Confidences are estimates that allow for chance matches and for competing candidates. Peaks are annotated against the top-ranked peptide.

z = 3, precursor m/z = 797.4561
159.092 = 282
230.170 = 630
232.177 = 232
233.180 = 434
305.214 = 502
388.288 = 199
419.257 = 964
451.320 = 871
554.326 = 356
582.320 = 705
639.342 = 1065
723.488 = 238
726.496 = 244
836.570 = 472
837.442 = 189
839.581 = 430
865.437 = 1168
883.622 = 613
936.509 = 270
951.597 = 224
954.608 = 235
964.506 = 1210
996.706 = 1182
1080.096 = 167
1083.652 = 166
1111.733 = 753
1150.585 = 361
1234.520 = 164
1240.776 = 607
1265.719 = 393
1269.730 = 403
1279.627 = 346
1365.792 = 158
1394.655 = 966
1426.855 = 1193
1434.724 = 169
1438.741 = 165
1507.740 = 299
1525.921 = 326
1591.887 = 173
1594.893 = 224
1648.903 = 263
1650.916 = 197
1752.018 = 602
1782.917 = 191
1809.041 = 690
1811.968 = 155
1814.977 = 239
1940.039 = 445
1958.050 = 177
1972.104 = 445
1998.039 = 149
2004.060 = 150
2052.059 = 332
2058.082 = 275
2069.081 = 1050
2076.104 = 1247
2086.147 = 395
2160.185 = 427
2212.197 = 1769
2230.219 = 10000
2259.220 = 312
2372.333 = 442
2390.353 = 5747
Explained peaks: 451.32: y1 | 883.62: y2 | 996.71: y3 | 1111.73: y4 | 1240.78: y5 | 1426.86: y6 | 1525.92: y7 | 1752.02: y9 | 1809.04: y10 | 1972.10: y11 | 419.26: b1 | 582.32: b2 | 639.34: b3 | 865.44: b5 | 964.51: b6 | 1150.59: b7 | 1279.63: b8 | 1394.66: b9 | 1507.74: b10 | 1940.04: b11 | 554.33: a2 | 837.44: a5 | 936.51: a6 | 2390.35: precursor | 159.09: imm(W) | 305.21: cleaved tag
Likeliest peptide: (tmtpro)-NYGPEVWEDIK(tmtpro)K(tmtpro)
Assignment confidence: 0.99
Mods: a TMTpro tag on the N-terminus, a TMTpro tag on K11 and a TMTpro tag on K12
Explained intensity: 49%
Cleavages seen: 10 of 11

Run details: Organism: Rattus norvegicus. Experimental condition: material: hippocampus; time: aged (70 weeks old at start); tmt mix: ethanol gavage and water gavage rats; fraction: 4. Digestion of the proteins employed trypsin. The experiment used Q Exactive HF as its mass spectrometer.